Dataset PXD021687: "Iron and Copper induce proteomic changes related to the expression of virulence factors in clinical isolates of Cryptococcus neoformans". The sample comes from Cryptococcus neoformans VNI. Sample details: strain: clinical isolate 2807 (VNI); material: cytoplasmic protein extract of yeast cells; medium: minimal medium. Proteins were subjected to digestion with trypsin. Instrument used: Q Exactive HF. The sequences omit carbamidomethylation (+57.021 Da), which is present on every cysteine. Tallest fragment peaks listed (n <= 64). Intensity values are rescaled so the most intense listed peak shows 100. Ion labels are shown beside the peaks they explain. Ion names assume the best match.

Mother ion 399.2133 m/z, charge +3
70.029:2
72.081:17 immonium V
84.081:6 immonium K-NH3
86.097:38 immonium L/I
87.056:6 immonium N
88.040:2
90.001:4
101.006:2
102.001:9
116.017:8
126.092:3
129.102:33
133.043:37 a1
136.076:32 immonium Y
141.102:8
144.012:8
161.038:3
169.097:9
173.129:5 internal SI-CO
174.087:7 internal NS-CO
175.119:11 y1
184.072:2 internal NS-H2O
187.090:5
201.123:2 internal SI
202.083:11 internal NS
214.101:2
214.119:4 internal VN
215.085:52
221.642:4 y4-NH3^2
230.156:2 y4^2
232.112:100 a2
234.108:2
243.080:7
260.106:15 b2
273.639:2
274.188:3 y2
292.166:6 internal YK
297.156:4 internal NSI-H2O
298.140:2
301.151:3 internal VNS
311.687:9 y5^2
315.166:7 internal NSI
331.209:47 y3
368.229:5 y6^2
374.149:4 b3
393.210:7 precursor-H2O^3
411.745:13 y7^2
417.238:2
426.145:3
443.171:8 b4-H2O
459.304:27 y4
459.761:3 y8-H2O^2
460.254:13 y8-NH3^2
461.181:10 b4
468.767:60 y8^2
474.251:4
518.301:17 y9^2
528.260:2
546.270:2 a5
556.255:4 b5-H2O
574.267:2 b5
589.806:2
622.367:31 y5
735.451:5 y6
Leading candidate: CVNSIYKGVR
How sure: very strong
Modifications: only the fixed ones | Error: +0.1 ppm | Share of listed intensity explained: 77% | Neutral mass: 1194.618 Da